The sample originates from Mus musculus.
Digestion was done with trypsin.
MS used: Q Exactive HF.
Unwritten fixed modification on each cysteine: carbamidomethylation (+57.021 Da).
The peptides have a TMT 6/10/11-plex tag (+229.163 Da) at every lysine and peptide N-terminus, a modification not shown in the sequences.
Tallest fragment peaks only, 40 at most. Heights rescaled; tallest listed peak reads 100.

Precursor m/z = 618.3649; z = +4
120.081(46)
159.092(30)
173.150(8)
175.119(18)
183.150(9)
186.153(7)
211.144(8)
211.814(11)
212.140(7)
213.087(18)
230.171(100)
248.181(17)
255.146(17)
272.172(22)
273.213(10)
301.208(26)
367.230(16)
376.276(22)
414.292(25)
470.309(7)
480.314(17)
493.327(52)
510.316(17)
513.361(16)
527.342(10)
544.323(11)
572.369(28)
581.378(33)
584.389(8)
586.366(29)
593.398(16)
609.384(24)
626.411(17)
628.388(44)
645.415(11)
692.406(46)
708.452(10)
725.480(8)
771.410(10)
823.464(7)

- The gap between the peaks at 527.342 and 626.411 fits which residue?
  The peaks are 99.069 apart, matching valine (V) with residue mass 99.068.

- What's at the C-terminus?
  Arginine, i.e. R.

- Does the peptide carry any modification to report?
  No reportable modification.

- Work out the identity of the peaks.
  120.081 immonium F, 159.092 immonium W, 175.119 y1, 213.087 internal-PD, 230.171 tag ion, 255.146 y2-17, 272.172 y2, 273.213 a1, 301.208 b1, 414.292 b2, 493.327 b5^2, 510.316 y4-17, 513.361 b3, 527.342 y4, 544.323 y9^2, 586.366 b6^2, 609.384 y5-17, 626.411 y5, 628.388 b4, 692.406 b8^2, 708.452 y6-17, 725.480 y6

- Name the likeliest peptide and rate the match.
  * ALVDKWPDFNTVVVRPR (prob. 99%)

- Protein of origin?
  Glycine N-acyltransferase-like protein (Gm4952, Q5FW57), residues 44 to 60.

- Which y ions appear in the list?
  y1, y2, y4, y5, y6 and y9.

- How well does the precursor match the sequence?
  Calculated m/z: 618.3638; error: +1.7 ppm.

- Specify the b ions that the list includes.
  b1, b2, b3, b4, b5, b6 and b8.